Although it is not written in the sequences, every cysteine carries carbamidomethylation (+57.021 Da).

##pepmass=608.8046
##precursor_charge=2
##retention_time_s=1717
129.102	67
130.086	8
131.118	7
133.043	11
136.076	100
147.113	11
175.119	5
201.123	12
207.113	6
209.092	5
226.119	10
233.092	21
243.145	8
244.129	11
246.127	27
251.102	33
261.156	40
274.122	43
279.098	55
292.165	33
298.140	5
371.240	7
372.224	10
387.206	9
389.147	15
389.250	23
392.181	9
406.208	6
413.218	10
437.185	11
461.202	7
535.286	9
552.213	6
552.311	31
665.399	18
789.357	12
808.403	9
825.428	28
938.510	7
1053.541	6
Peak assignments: 136.08 -> immonium Y, 129.10 -> y1-H2O, 279.10 -> b2, 274.12 -> int(IC), 261.16 -> y2, 251.10 -> a2, 292.17 -> int(YK), 552.31 -> y4, 825.43 -> y6, 246.13 -> int(IC-CO), 389.25 -> y3, 665.40 -> y5, 389.15 -> int(DIC), 437.19 -> int(CIY), 244.13 -> y2-NH3, 133.04 -> immonium C(cam), 147.11 -> y1, 372.22 -> y3-NH3, 413.22 -> y6^2, 387.21 -> int(ICI), 392.18 -> b3, 808.40 -> y6-NH3, 535.29 -> y4-NH3, 130.09 -> y1-NH3, 243.15 -> y2-H2O, 938.51 -> y7, 371.24 -> y3-H2O, 552.21 -> b4, 406.21 -> int(YKN), 1053.54 -> y8
Possible peptides:
#1 YDICIYKNK (prob. 99%)
Modifications: only the fixed ones | Chemical formula: C55H85N13O16S | Precursor mass error: -0.9 ppm | Intensity explained: 88% | Measured neutral mass: 1215.595 Da | Residues whose order the peaks leave open: none

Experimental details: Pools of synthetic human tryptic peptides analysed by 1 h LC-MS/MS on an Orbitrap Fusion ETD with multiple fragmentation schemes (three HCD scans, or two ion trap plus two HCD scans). Experimental condition: run type: standard. The method of fragmentation was HCD. These are synthetic peptides, not a digest.